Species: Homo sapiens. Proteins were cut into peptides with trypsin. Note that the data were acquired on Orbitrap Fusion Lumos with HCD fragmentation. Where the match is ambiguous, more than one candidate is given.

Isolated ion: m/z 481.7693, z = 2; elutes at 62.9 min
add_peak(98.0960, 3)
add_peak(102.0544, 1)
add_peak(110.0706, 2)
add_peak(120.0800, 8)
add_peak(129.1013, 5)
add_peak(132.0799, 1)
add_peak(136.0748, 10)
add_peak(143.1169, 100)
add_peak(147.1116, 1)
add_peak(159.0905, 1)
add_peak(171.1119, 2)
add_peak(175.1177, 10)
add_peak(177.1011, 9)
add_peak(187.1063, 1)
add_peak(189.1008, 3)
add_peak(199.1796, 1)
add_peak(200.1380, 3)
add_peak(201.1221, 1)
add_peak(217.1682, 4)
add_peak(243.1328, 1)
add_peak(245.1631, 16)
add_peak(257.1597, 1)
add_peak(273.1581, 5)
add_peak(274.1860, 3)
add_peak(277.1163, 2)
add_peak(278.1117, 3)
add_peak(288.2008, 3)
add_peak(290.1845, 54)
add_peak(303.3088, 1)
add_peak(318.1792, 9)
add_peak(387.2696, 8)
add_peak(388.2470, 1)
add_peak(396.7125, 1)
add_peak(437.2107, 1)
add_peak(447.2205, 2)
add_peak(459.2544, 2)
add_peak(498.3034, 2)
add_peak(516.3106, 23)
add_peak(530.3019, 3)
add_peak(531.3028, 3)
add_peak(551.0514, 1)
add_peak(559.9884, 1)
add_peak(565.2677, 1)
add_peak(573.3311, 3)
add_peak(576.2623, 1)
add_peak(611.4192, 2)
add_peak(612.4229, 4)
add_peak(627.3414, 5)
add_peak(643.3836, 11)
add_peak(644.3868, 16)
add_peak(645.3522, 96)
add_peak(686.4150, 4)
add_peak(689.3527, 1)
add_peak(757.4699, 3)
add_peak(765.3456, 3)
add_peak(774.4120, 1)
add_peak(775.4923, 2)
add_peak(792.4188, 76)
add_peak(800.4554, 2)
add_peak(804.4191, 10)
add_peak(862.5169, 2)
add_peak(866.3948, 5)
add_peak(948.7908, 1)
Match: (cam)-LFEELVR (85%) / none of these (15%)
Theoretical neutral mass: 961.5233 Da
Share of listed intensity explained: 73%
Protein's organism: Homo sapiens
Order not shown by the fragments: none
Ions assigned:
| m/z | ion |
|---|---|
| 102.0544 | imm E |
| 120.0800 | imm F |
| 143.1169 | a1 |
| 171.1119 | b1 |
| 175.1177 | y1 |
| 243.1328 | int(EL) |
| 257.1597 | y2-NH3 |
| 274.1860 | y2 |
| 277.1163 | int(FE) |
| 290.1845 | a2 |
| 318.1792 | b2 |
| 387.2696 | y3 |
| 396.7125 | y6 2+ |
| 447.2205 | b3 |
| 498.3034 | y4-H2O |
| 516.3106 | y4 |
| 576.2623 | b4 |
| 627.3414 | y5-H2O |
| 645.3522 | y5 |
| 689.3527 | b5 |
| 774.4120 | y6-H2O |
| 792.4188 | y6 |